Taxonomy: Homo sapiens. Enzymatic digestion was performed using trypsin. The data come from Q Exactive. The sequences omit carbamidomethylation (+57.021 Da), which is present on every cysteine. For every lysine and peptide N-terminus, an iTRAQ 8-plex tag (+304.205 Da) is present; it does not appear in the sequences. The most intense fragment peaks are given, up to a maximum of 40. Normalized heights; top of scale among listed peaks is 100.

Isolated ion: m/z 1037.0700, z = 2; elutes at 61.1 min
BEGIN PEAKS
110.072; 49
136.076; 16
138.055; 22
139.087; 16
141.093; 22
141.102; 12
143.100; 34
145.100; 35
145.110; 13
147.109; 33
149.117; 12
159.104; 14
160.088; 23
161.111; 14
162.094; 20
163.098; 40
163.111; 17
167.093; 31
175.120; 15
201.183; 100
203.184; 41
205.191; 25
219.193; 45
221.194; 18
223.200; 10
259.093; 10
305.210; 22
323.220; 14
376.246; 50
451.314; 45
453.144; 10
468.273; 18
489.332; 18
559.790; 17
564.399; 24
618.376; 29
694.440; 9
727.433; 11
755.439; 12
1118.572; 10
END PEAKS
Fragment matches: 110.072 [imm(H)], 136.076 [imm(Y)], 305.210 [cleaved tag], 376.246 [b1], 451.314 [y1], 489.332 [b2], 559.790 [b7^2+], 564.399 [y2], 618.376 [b3], 727.433 [a4], 755.439 [b4], 1118.572 [b7]
Sequence: ALEHFTDLYDIK
Confidence: near certain
Lower-ranked matches: none close
PTMs: only the fixed ones
Molecular formula: C82[13C]14H149N21[15N]2O27
Cleavages seen: 7 of 11
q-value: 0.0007
From protein: Clathrin heavy chain 1 (CLTC, Q00610)
Species: Homo sapiens
Measured neutral mass: 2072.125 Da
Order not shown by the fragments: F5-D7, L8-D10